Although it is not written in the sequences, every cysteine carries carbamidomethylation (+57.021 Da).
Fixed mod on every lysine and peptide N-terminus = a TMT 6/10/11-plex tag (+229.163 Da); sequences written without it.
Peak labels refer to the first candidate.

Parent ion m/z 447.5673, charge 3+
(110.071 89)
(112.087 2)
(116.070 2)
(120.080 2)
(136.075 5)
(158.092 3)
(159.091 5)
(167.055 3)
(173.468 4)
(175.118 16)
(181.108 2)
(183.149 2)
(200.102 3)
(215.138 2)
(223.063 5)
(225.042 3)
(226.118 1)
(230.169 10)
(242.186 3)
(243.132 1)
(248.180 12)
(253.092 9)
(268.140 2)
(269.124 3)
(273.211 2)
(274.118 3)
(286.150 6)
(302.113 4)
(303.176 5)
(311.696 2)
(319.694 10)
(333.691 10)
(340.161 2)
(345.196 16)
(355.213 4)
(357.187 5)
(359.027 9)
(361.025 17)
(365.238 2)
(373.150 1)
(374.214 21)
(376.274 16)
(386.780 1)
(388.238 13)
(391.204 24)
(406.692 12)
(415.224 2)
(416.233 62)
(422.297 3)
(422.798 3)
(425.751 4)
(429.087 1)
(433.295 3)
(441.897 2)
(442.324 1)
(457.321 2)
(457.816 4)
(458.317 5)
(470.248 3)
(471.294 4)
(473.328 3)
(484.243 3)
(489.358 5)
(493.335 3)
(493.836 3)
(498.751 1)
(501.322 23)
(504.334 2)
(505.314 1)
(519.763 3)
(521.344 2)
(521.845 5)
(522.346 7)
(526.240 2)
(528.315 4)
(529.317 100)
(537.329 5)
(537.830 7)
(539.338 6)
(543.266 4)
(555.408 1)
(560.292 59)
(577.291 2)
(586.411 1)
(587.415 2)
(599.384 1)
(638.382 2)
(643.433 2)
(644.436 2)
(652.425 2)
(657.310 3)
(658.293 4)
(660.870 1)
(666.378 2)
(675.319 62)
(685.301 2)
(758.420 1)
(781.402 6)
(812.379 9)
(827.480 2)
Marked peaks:
mz,ion
175.118,y1 +R
303.176,y2 +Q
374.214,y3 +A
560.292,y4 +W
675.319,y5 +D
812.379,y6 +H
406.692,y6²⁺
498.751,y8²⁺ +AL
345.196,b1 +D
416.233,b2 +A
529.317,b3 +L
666.378,b4 +H
333.691,b4²⁺
781.402,b5 +D
391.204,b5²⁺
484.243,b6²⁺ +W
519.763,b7²⁺ +A
158.092,y1-NH3
286.150,y2-NH3
357.187,y3-NH3
543.266,y4-NH3
657.310,y5-H2O
658.293,y5-NH3
388.238,a2
501.322,a3
638.382,a4
200.102,int(AQ)
253.092,int(HD)
274.118,int(DW-CO)
302.113,int(DW)
373.150,int(DWA)
110.071,imm H
112.087,imm R-NH3
159.091,imm W
230.169,intact tag
Call: DALHDWAQR (confidence 99%)
Error: -2.6 ppm
Backbone bonds with an ion: 8 of 8
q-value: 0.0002
Protein match: Putative FAD binding protein (CTHT_0028840, G0S7U4)
Precursor neutral mass: 1339.680 Da
Order not fixed by the main ion series: none

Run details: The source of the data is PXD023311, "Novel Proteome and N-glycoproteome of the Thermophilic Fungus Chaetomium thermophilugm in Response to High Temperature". Source organism: Thermochaetoides thermophila. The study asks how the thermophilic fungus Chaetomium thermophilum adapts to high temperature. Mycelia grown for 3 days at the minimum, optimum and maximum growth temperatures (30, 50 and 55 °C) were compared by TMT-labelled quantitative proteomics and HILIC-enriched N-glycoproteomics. Sample details: strain: CGMCC 3.17990; material: mycelium; medium: CCM medium; time: 3 days growth; temperature: 30, 50 and 55 °C mixed in one TMT set; fraction: 14. Digestion was done with trypsin. Instrument and fragmentation method: Q Exactive Plus, HCD.